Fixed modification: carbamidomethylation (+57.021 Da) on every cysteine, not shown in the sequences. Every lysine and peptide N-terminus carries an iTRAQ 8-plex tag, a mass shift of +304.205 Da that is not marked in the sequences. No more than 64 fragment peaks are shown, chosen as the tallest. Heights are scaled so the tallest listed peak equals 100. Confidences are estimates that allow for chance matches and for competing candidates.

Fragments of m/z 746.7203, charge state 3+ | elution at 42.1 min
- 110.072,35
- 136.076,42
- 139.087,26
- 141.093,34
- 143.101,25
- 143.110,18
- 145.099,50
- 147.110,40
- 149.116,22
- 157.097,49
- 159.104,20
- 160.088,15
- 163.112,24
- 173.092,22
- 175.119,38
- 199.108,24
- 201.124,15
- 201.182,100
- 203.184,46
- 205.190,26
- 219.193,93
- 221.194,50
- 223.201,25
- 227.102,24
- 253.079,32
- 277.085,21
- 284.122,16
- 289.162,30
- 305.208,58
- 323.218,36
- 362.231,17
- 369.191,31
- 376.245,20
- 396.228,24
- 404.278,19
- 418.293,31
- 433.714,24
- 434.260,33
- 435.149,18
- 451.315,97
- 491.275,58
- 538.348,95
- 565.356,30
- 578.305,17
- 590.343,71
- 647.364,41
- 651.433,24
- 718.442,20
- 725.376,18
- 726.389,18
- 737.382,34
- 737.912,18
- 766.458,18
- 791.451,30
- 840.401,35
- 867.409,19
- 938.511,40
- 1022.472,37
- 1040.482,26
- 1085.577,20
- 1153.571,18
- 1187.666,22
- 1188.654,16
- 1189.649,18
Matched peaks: 451.315 y1+; 538.348 y2+; 651.433 y3+; 766.458 y4+; 938.511 y6+; 1085.577 y7+; 434.260 b1+; 491.275 b2+; 590.343 b3+; 737.382 b4+; 1040.482 b7+; 1153.571 b8+; 1022.472 b7-H2O+; 435.149 internal-FGDD
Proposed sequence: EGVM[Oxidation]ESSLFGDDLSK (99%)
Modifications: oxidation on M4 | Formula: C82[13C]14H156N22[15N]2O34S | Calculated monoisotopic mass: 2237.1347 Da | Precursor error: +2.0 ppm | Explained intensity: 28% | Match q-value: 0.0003 | Source protein: glutamate synthase (NADH) (C7M84_023714, A0A423U330) | Residues: 97-111 | Protein's organism: Penaeus vannamei

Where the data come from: Sample organism: Penaeus vannamei. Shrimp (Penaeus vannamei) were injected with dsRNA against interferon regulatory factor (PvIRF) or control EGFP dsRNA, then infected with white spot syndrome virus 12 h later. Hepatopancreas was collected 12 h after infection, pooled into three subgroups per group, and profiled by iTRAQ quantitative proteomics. Experimental condition: material: hepatopancreas; treatment: white spot syndrome virus infection; time: 12 h post infection. Peptides were produced with trypsin as the protease. Instrument of acquisition: Q Exactive HF.